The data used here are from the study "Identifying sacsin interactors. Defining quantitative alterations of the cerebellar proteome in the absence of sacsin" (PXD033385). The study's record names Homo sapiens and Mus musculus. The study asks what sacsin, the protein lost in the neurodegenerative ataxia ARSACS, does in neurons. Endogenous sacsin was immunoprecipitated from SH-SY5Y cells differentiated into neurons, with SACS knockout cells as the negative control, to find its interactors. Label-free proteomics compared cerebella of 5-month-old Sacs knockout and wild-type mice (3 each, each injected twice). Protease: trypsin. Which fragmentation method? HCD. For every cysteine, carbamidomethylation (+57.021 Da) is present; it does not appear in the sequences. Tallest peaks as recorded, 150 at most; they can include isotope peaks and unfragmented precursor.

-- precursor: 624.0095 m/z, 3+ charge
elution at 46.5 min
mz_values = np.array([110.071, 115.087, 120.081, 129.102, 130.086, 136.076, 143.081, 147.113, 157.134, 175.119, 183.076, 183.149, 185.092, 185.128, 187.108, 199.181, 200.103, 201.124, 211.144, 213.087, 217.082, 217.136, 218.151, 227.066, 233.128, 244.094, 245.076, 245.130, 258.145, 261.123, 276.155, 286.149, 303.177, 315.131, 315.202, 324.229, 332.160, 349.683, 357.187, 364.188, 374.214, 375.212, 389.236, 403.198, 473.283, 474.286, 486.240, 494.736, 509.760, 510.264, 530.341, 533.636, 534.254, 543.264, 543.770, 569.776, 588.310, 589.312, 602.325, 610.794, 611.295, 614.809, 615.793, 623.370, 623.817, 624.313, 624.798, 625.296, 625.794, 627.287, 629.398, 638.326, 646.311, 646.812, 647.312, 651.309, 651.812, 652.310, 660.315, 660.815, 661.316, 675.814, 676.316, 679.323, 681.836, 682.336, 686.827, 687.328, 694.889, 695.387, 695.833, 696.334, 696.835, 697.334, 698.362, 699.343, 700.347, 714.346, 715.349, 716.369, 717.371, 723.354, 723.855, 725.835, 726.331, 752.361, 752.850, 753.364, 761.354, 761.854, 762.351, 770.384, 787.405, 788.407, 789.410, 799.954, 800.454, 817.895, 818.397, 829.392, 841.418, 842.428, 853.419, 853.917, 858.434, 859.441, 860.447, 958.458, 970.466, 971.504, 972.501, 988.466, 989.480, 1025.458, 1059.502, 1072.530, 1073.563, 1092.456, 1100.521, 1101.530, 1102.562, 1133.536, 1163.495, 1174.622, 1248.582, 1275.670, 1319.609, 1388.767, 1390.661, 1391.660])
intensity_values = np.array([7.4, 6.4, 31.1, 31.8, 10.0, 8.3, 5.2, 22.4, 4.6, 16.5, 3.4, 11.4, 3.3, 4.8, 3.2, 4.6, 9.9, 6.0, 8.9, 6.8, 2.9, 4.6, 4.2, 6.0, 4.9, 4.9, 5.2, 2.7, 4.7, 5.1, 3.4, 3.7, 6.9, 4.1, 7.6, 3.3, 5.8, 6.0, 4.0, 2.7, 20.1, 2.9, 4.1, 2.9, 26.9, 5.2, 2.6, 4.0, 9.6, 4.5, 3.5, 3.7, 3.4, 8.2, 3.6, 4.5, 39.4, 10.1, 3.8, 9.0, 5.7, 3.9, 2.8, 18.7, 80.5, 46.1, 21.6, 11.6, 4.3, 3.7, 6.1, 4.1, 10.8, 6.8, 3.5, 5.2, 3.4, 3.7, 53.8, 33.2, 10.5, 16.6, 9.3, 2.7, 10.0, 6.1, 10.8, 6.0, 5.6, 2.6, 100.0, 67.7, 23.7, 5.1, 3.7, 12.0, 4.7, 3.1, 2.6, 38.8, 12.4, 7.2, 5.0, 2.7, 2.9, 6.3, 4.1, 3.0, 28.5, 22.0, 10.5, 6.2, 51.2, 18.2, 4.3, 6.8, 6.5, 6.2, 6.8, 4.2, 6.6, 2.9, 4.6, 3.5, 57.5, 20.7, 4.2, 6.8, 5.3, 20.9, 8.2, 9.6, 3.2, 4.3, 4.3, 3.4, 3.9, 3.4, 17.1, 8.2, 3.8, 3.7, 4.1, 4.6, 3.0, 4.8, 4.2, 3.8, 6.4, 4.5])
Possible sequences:
1. GDVPILTTEDSIVSKPAK, probability 90%
Modifications: none | Elemental formula: C82H140N20O29 | Intensity explained: 8% | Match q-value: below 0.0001 | Protein match: Metaxin (Mtx3, D3YTP3) | Location: 51-68 | Order not shown by the fragments: G1-V3, P4-I5, E9-I12, V13-K15
Fragment ions:
ion	m/z
y1-H2O+	129.10
y1-NH3+	130.09
y1+	147.11
y2-NH3+	201.12
y2+	218.15
y3+	315.20
y15+++	533.64
y6+	629.40
y13++	694.89
y13++ 13C	695.39
y15++	799.95
y15++ 13C	800.45
y10+	1073.56
y11+	1174.62
y12+	1275.67
y13+	1388.77